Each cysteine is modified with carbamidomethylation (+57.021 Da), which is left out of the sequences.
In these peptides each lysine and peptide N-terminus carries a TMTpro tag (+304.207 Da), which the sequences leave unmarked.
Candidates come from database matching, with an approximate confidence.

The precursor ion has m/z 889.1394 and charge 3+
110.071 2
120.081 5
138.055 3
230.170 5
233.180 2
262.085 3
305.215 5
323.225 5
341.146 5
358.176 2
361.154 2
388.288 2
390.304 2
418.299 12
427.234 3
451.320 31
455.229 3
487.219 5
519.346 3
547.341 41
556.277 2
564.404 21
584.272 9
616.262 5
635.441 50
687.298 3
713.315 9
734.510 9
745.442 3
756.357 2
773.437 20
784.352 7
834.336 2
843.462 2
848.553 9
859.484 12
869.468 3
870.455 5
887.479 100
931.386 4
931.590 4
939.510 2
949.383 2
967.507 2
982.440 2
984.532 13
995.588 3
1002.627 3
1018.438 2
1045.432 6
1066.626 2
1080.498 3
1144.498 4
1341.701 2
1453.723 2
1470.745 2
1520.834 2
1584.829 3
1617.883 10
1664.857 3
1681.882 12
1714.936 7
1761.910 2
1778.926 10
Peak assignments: y1 +K 451.320, y2 +L 564.404, y3 +A 635.441, y4 +V 734.510, y5 +N 848.553, y6 +M[+15.9949] 995.588, y7 +A 1066.626, y11 1584.829, y12 +P 1681.882, y13 +P 1778.926, b1 +L 418.299, b2 +E 547.341, b4 +PE 773.437, b5 +N 887.479, b6 +P 984.532, b9 +PPY 1341.701, b10 +E 1470.745, y6-CH4SO 931.590, y7-CH4SO 1002.627, y11-CH4SO 1520.834, y12-CH4SO 1617.883, y12-NH3 1664.857, y13-CH4SO 1714.936, y13-NH3 1761.910, b5-H2O 869.468, b5-NH3 870.455, b6-NH3 967.507, b10-NH3 1453.723, a1 390.304, a2 519.346, a4 745.442, a5 859.484, internal M[+15.9949]N 262.085, internal PEN 341.146, internal PPY 358.176, internal M[+15.9949]NV 361.154, internal PPPY 455.229, internal PPYE 487.219, internal PPPYE 584.272, internal PPYEE 616.262, internal PPYEEA 687.298, internal PPPYEE 713.315, intact tag 305.215
Likeliest peptide: LEPENPPPYEEAM[+15.9949]NVALK
Est. probability: 99%
Mods: oxidation on M13; Elemental formula: C107[13C]14H191N23[15N]4O37S; Calculated monoisotopic mass: 2664.3966 Da; Error: -0.1 ppm; Cleavages seen: 15 of 17; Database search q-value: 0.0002; Protein: Reticulon-4 (Rtn4, Q9JK11); Organism: Rattus norvegicus; Order not fixed by the main ion series: P3-E4, P8-Y9

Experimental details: Taxon: Rattus norvegicus. Sample conditions: material: hippocampus; time: young adult (8 weeks old at start); tmt mix: ethanol gavage and water gavage rats; fraction: 17. The proteins had been digested by trypsin. Instrument: Q Exactive HF.